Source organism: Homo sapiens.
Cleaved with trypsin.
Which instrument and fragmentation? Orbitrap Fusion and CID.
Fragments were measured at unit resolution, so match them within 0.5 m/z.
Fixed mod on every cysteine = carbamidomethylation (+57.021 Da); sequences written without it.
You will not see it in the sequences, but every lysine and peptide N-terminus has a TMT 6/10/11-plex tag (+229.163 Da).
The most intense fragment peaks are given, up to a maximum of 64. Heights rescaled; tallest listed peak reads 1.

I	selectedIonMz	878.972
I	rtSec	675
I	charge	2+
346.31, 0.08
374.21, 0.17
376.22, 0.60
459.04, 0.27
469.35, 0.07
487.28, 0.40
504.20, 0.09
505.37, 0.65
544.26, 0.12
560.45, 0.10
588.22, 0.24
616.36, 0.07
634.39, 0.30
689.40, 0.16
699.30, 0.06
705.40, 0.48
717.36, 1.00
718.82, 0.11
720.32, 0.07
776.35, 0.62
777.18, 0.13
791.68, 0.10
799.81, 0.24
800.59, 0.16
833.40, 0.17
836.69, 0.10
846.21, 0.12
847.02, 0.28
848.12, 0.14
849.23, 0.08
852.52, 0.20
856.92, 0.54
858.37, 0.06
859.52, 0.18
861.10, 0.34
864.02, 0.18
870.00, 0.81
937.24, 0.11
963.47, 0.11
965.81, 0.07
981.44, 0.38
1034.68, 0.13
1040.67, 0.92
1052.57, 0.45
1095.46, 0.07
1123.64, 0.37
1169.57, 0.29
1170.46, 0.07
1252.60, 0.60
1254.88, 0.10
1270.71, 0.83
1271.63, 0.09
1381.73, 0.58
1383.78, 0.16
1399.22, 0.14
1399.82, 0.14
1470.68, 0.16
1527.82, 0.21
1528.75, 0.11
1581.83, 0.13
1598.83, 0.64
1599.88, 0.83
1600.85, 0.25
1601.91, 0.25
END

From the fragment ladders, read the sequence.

For precursor m/z 878.972 and charge 2+: neutral mass 1755.929 Da.

y series read C-terminus first; origin at water plus a proton (19.018):
y1 376.22: +357.20 = K(+229.16)
y2 505.37: +129.15 = E
y3 634.39: +129.02 = E
y4 705.40: +71.01 = A
y5 776.35: +70.95 = A
y7 1040.67: +264.32 = possibly T + Y
y8 1169.57: +128.90 = E
y9 1270.71: +101.14 = T
y10 1383.78: +113.07 = L/I
y11 1470.68: +86.90 = S
Between the last y ion and the whole peptide (MH+): 286.26 = G with the terminal +229.16

Starting from a proton (1.007), the b series reads from the N-terminus:
b2 374.21: +373.20 = possibly G + S, after taking off the terminal +229.16
b3 487.28: +113.07 = L/I
b4 588.22: +100.94 = T
b5 717.36: +129.14 = E
b7 981.44: +264.08 = possibly T + Y
b8 1052.57: +71.13 = A
b9 1123.64: +71.07 = A
b10 1252.60: +128.96 = E
b11 1381.73: +129.13 = E
(MH+ - H2O) less the final b ion: 357.20 = K(+229.16)

Sequence with mass gaps: GSLTE[264.08]AAEEK. L is written for L/I.

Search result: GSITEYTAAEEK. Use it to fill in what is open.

264.08 Da is YT, whose residues add up to 264.111.
Total: 1755.930 Da calculated, 1755.929 Da from the precursor.

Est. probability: 99%
Fragment assignments:
346.31,a2
374.21,b2
376.22,y1
469.35,b3-H2O
487.28,b3
505.37,y2
560.45,a4
588.22,b4
616.36,y3-H2O
634.39,y3
689.40,a5
699.30,b5-H2O
705.40,y4
717.36,b5
776.35,y5
777.18,y5 13C
852.52,a6
859.52,y6-H2O
870.00,precursor-H2O++
963.47,b7-H2O
981.44,b7
1040.67,y7
1052.57,b8
1095.46,a9
1123.64,b9
1169.57,y8
1170.46,y8 13C
1252.60,b10
1270.71,y9
1271.63,y9 13C
1381.73,b11
1383.78,y10
1470.68,y11